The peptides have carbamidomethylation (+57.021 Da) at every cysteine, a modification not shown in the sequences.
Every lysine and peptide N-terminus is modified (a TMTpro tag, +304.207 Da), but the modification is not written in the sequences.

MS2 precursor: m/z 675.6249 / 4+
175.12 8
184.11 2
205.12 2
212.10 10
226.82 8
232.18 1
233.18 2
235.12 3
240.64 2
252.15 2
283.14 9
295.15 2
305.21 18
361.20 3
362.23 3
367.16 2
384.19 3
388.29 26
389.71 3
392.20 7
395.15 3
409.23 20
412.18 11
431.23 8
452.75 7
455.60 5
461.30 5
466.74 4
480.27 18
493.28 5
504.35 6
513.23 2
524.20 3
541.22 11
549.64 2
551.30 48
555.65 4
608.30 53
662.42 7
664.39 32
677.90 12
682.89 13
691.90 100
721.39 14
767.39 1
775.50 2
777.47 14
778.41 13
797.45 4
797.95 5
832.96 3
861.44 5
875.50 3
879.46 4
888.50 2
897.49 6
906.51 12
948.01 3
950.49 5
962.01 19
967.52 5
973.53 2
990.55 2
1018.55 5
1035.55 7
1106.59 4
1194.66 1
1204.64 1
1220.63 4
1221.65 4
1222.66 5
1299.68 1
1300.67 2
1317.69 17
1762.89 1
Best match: GMDIGTAKPNAEELLAAPHR
Estimated probability: 99%
Calculated mass: 2698.4722 Da; Share of listed intensity explained: 82%; Bond coverage: 19 of 19
Peak assignments: y1 (175.12); y3 (409.23); y3^2 (205.12); y4 (480.27); y4^2 (240.64); y5 (551.30); y6 (664.39); y7 (777.47); y8 (906.51); y9 (1035.55); y10 (1106.59); y11 (1220.63); y12 (1317.69); y13^2 (875.50); b1 (362.23); b2 (493.28); b3 (608.30); b4 (721.39); b5 (778.41); b6 (879.46); b7 (950.49); b8^2 (691.90); b10^2 (797.45); b11^2 (832.96); b12^2 (897.49); b13^2 (962.01); b14^2 (1018.55); b18^2 (1194.66); y2-NH3 (295.15); y3-NH3 (392.20); y8-H2O (888.50); y12-H2O (1299.68); y12-NH3 (1300.67); b6-H2O (861.44); b8-H2O^2 (682.89); PN-CO internal (184.11); PN internal (212.10); PH internal (235.12); PNA internal (283.14); PNAE internal (412.18); AK internal (504.35); PNAEE internal (541.22); GTAK internal (662.42); whole tag (305.21); b10^2+i (797.95); y11+i (1221.65); y11+2i (1222.66)

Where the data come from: Digestion: trypsin. Data acquired on Orbitrap Fusion Lumos.